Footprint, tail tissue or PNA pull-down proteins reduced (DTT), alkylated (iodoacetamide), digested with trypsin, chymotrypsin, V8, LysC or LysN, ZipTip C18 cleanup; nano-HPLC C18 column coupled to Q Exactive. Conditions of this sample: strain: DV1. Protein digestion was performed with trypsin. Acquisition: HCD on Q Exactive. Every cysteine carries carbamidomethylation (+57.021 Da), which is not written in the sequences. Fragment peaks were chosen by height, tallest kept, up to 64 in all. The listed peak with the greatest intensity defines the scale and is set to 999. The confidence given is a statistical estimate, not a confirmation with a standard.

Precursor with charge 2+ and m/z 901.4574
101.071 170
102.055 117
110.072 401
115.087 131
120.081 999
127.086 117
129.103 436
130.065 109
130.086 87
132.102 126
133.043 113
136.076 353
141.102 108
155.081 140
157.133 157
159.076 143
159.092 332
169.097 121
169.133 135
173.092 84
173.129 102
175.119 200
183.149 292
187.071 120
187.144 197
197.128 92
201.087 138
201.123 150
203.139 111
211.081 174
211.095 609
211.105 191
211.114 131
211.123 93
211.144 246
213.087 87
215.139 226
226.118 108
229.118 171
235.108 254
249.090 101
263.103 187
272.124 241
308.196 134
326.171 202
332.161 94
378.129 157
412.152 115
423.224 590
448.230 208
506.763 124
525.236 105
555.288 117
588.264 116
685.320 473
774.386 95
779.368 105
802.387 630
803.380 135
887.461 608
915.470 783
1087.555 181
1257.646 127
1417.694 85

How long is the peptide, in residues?
Peptide length = 17 residues.

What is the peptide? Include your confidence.
FSGRPGAELPPLDFDAL [99%]

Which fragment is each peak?
132.102: y1+ +L; 203.139: y2+ +A; 887.461: y8+; 1257.646: y12+; 235.108: b2+ +FS; 448.230: b4+ +GR; 802.387: b8+; 915.470: b9+ +L; 506.763: b10++ +P; 555.288: b11++ +P; 774.386: a8+; 226.118: int(PGA); 308.196: int(LPP); 326.171: int(PLD); 378.129: int(DFD); 423.224: int(PPLD); 588.264: int(PLDFD); 685.320: int(PPLDFD); 102.055: imm E; 120.081: imm F

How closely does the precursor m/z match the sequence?
Calculation gives m/z 901.4596, hence an error of -2.4 ppm.

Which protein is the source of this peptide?
Pyruvate carboxylase (BOX15_Mlig020473g1, A0A267EZ96), residues 989 to 1005; the same sequence is also encoded elsewhere (other genes: 3).